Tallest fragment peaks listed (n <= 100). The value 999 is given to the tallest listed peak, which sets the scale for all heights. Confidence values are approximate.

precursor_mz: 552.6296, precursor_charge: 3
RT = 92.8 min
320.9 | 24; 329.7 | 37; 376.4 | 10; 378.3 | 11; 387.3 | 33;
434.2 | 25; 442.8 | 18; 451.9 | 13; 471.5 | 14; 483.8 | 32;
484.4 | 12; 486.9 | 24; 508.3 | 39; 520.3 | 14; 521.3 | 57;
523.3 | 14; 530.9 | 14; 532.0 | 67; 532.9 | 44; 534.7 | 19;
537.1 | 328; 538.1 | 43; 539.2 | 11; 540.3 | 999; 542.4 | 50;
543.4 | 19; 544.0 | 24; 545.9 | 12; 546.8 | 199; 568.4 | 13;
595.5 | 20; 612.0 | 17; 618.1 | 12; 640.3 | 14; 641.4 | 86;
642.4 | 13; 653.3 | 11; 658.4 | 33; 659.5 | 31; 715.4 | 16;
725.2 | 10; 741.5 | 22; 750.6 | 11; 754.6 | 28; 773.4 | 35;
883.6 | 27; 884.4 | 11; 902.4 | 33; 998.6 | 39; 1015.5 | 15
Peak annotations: 546.8 (parent-H2O^3), 641.4 (b4), 521.3 (y4), 542.4 (b3), 998.6 (b7), 508.3 (y8^2), 329.7 (y5^2), 773.4 (y6), 658.4 (y5), 902.4 (y7), 387.3 (y6^2), 754.6 (b5), 883.6 (b6), 434.2 (y3), 741.5 (b11^2), 543.4 (b3 M+1), 642.4 (b4 M+1), 884.4 (b6 M+1)
Top hit: [+229.1629]-IQAVLEDHSQMR (99%)
Elemental formula: C67[13C]4H119N20[15N]O22S
Error: +0.4 ppm
Matched intensity: 29%
Cleavages seen: 8 of 11
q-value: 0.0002

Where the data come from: Species sampled: Homo sapiens. Protein cleavage by trypsin. Note that the data were acquired on Orbitrap Fusion Lumos with CID fragmentation. The fragment scans are low resolution (about ±0.5 m/z).